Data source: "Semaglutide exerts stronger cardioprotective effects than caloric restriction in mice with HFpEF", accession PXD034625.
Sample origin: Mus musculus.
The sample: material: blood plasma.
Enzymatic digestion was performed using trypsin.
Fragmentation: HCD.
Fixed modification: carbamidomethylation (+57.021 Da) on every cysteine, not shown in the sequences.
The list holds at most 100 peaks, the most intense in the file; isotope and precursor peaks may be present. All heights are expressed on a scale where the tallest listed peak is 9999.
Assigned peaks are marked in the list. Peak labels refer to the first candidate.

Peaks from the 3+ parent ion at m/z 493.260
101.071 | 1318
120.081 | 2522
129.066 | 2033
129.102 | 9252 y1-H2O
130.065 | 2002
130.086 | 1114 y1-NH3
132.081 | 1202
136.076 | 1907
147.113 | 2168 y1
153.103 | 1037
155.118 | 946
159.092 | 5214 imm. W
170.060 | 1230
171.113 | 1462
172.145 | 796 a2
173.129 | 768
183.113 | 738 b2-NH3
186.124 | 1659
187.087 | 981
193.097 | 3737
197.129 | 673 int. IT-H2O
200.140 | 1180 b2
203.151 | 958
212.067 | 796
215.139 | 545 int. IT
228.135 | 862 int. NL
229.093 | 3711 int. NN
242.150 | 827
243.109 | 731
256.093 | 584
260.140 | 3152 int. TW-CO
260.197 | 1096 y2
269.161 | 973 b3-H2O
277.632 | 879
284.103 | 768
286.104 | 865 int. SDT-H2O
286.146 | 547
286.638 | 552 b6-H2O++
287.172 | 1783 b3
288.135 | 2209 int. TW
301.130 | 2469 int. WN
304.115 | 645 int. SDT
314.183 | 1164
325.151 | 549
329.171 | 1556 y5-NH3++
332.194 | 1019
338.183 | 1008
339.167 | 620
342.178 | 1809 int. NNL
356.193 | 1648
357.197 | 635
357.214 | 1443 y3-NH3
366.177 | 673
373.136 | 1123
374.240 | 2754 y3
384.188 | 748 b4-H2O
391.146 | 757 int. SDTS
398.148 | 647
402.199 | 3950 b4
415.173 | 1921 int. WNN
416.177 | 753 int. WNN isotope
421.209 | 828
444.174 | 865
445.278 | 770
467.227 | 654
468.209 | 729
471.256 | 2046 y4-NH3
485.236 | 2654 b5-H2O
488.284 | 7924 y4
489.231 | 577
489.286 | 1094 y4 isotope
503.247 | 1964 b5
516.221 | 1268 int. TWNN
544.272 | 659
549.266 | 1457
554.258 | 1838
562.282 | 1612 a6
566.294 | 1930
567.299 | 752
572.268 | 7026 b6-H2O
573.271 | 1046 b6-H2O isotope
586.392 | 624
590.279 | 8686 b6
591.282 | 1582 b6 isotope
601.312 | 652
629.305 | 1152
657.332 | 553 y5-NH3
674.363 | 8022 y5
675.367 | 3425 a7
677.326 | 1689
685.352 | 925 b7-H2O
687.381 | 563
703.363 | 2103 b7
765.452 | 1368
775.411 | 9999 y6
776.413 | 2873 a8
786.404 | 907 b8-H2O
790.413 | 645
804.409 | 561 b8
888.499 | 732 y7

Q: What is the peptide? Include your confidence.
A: KASDTSITWNNLK, probability 0.99

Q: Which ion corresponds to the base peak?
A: The ion observed at m/z 775.411 is y6. It represents the last 6 residues (TWNNLK), charge 1+.

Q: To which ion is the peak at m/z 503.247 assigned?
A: Identity of m/z 503.247: b5 - the first 5 residues (KASDT), charge 1+.

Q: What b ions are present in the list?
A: b2, b3, b4, b5, b6, b7 and b8.

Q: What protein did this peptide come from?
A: Serotransferrin (Tf, Q921I1), residues 455 to 467; number of other genes with the same peptide: 1.